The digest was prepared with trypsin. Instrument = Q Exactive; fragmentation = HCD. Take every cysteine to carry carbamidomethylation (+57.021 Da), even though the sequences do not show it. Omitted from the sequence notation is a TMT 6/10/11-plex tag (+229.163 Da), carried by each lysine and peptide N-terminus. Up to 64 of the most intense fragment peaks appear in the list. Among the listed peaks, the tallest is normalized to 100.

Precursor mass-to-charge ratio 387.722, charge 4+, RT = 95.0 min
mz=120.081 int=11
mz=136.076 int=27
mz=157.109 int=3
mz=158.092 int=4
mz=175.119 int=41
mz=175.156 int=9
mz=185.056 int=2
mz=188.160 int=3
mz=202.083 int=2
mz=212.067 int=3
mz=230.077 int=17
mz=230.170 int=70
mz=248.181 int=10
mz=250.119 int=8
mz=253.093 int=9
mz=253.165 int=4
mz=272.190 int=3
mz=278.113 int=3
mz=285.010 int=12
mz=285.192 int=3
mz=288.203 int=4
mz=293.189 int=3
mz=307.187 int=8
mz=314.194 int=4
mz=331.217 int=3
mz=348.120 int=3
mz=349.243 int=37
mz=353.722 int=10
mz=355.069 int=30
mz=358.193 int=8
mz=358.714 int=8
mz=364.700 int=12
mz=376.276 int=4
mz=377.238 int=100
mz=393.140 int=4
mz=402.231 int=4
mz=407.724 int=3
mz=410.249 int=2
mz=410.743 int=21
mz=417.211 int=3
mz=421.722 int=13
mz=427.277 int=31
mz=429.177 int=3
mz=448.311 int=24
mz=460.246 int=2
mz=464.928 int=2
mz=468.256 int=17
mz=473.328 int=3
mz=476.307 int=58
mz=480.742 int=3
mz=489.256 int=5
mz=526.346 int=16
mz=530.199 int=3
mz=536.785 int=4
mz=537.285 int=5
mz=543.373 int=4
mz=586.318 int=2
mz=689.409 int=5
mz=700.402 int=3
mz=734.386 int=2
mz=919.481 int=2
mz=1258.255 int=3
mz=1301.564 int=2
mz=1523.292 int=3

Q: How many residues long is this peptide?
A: Length: 10 residues.

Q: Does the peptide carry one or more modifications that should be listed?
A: No, none to report.

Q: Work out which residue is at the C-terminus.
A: R, arginine.

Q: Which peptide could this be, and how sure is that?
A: FVHDNYVIRR (prob. 0.99)

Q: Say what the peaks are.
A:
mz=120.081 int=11 imm F
mz=136.076 int=27 imm Y
mz=157.109 int=3 y1-H2O
mz=158.092 int=4 y1-NH3
mz=175.119 int=41 y1
mz=175.156 int=9 n/a
mz=185.056 int=2 n/a
mz=188.160 int=3 n/a
mz=202.083 int=2 int DN-CO
mz=212.067 int=3 n/a
mz=230.077 int=17 int DN
mz=230.170 int=70 whole tag
mz=248.181 int=10 n/a
mz=250.119 int=8 int NY-CO
mz=253.093 int=9 int HD
mz=253.165 int=4 n/a
mz=272.190 int=3 y4²⁺
mz=278.113 int=3 int NY
mz=285.010 int=12 n/a
mz=285.192 int=3 n/a
mz=288.203 int=4 n/a
mz=293.189 int=3 n/a
mz=307.187 int=8 b3²⁺
mz=314.194 int=4 y2-NH3
mz=331.217 int=3 y2
mz=348.120 int=3 n/a
mz=349.243 int=37 a1
mz=353.722 int=10 y5²⁺
mz=355.069 int=30 n/a
mz=358.193 int=8 y8³⁺
mz=358.714 int=8 n/a
mz=364.700 int=12 b4²⁺
mz=376.276 int=4 n/a
mz=377.238 int=100 b1
mz=393.140 int=4 int DNY
mz=402.231 int=4 y6-NH3²⁺
mz=407.724 int=3 n/a
mz=410.249 int=2 n/a
mz=410.743 int=21 y6²⁺
mz=417.211 int=3 n/a
mz=421.722 int=13 b5²⁺
mz=427.277 int=31 y3-NH3
mz=429.177 int=3 n/a
mz=448.311 int=24 a2
mz=460.246 int=2 n/a
mz=464.928 int=2 n/a
mz=468.256 int=17 y7²⁺
mz=473.328 int=3 n/a
mz=476.307 int=58 b2
mz=480.742 int=3 n/a
mz=489.256 int=5 n/a
mz=526.346 int=16 y4-NH3
mz=530.199 int=3 int HDNY
mz=536.785 int=4 y8²⁺
mz=537.285 int=5 y8²⁺ 13C
mz=543.373 int=4 y4
mz=586.318 int=2 y9²⁺
mz=689.409 int=5 y5-NH3
mz=700.402 int=3 n/a
mz=734.386 int=2 n/a
mz=919.481 int=2 n/a
mz=1258.255 int=3 n/a
mz=1301.564 int=2 n/a
mz=1523.292 int=3 n/a

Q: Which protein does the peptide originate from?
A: Carbamoyl-phosphate synthase [ammonia], mitochondrial (CPS1, P31327), residues 1445 to 1454.

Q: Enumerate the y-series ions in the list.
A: y1, y2, y4, y5, y6, y7, y8 and y9.

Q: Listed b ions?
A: b1, b2, b3, b4 and b5.

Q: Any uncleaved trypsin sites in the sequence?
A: 1, after R9.